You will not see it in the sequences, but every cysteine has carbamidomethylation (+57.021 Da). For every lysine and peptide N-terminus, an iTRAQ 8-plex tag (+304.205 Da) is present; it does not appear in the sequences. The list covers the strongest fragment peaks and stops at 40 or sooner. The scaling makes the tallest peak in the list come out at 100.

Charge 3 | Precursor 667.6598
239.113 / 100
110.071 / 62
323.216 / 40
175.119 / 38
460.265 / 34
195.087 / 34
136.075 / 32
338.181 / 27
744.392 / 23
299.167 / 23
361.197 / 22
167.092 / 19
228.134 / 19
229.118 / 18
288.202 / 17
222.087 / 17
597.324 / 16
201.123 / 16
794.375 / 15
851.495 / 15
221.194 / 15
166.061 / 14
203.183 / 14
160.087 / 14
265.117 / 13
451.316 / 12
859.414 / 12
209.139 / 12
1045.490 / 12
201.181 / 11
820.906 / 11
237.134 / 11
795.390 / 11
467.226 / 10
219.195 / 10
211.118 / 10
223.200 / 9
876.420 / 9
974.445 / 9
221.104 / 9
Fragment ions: 175.119 -> y1 +R; 288.202 -> y2 +I; 795.390 -> y7; 794.375 -> b5
Suggested sequence: ATDSDISPDFGTDSIR, probability 0.90
Precursor error: -3.3 ppm; Bond coverage: 4 of 15; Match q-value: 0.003; Protein match: Putative cadherin-23 (C7M84_001322, A0A423TU43); Species: Penaeus vannamei; Measured neutral mass: 1999.958 Da; Order not shown by the fragments: A1-D5, I6-D9, F10-S14
Apparently also in the isolation window: THVEYSANQGSFADDFHVWR (4+, m/z 668.32): 361.197 -> y2; 460.265 -> y3; 597.324 -> y4; 744.392 -> y5; 974.445 -> y7; 1045.490 -> y8

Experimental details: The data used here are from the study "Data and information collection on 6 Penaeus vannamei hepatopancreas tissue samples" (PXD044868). The sample material stems from Penaeus vannamei. Conditions of this sample: material: hepatopancreas; treatment: white spot syndrome virus infection; time: 12 h post infection. The protease here was trypsin. Spectra were acquired on Q Exactive HF.